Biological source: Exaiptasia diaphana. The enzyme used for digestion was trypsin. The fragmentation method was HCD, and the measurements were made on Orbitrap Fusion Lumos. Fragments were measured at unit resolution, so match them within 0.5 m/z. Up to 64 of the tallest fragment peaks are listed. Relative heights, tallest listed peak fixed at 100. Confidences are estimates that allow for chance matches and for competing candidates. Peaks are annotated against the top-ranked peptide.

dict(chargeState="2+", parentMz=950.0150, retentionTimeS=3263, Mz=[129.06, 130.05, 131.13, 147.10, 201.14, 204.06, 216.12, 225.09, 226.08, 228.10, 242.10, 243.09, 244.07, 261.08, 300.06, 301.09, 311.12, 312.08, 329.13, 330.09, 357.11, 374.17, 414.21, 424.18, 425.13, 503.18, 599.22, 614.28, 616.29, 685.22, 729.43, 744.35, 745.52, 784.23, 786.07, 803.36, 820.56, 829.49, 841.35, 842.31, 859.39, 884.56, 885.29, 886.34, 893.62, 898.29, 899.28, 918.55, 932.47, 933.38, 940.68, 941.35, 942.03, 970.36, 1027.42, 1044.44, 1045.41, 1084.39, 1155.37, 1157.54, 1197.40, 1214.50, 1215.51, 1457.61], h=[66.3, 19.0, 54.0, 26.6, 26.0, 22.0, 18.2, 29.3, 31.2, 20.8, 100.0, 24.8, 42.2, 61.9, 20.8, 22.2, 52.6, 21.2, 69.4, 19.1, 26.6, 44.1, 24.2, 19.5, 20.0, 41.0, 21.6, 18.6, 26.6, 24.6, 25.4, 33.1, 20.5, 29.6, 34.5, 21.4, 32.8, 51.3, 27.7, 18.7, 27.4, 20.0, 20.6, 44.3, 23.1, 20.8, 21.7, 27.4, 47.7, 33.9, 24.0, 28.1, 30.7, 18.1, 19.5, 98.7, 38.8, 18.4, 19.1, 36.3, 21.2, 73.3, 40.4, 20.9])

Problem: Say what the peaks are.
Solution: [(147.10, "y1 +K"), (261.08, "y2 +N"), (374.17, "y3 +L"), (503.18, "y4 +E"), (616.29, "y5 +L"), (744.35, "y6 +K"), (859.39, "y7 +D"), (1044.44, "y9 +GQ"), (1157.54, "y10 +L"), (1214.50, "y11 +G"), (1457.61, "y13 +NE"), (729.43, "y13^2"), (786.07, "y14^2 +L"), (829.49, "y15^2 +S"), (893.62, "y16^2 +Q"), (242.10, "b2 +LQ"), (329.13, "b3 +S"), (685.22, "b6 +LNE"), (1155.37, "b11"), (129.06, "y1-H2O"), (244.07, "y2-NH3"), (357.11, "y3-NH3"), (599.22, "y5-NH3"), (841.35, "y7-H2O"), (970.36, "y8-NH3"), (1027.42, "y9-NH3"), (884.56, "y16-H2O^2"), (225.09, "b2-NH3"), (311.12, "b3-H2O"), (424.18, "b4-H2O"), (425.13, "b4-NH3"), (301.09, "a3"), (414.21, "a4"), (745.52, "y6 M+1"), (842.31, "y7-H2O M+1"), (1045.41, "y9 M+1"), (1215.51, "y11 M+1")]

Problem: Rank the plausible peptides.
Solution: LQSLNEGLGQDKLELNK
Posterior probability: 0.99